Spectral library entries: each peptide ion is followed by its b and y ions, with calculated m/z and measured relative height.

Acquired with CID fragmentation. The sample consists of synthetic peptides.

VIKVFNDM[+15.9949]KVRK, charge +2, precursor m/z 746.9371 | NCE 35
303.21/77 (y2+)
440.32/461 (b4+)
576.81/461 (y9++)
640.86/999 (y10++)
673.88/922 (b11++)
677.41/615 (y5+)
697.40/230 (y11++)
792.44/77 (y6+)
816.46/461 (b7+)
906.48/230 (y7+)
1053.55/692 (y8+)
1152.62/384 (y9+)
1190.66/77 (b10+)
1280.71/77 (y10+)

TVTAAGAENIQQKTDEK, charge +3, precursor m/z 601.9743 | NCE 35
201.12/50 (b2+)
276.16/10 (y2+)
444.25/20 (b5+)
572.30/10 (b7+)
616.81/10 (y10++)
652.33/20 (y11++)
680.84/150 (y12++)
716.36/100 (y13++)
751.88/80 (y14++)
802.40/999 (y15++)

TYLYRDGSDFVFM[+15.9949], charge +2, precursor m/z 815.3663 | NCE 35
265.12/30 (b2+)
313.12/460 (y2+)
378.20/30 (b3+)
412.19/80 (y3+)
559.26/90 (y4+)
609.77/20 (b10++)
659.31/50 (b11++)
674.29/60 (y5+)
683.31/170 (y11++)
697.37/120 (b5+)
732.84/60 (b12++)
761.32/30 (y6+)
869.42/50 (b7+)
933.37/80 (y8+)
956.45/90 (b8+)
1071.47/190 (b9+)
1089.47/100 (y9+)
1218.54/280 (b10+)
1252.53/120 (y10+)
1317.61/999 (b11+)
1365.61/70 (y11+)
1464.68/320 (b12+)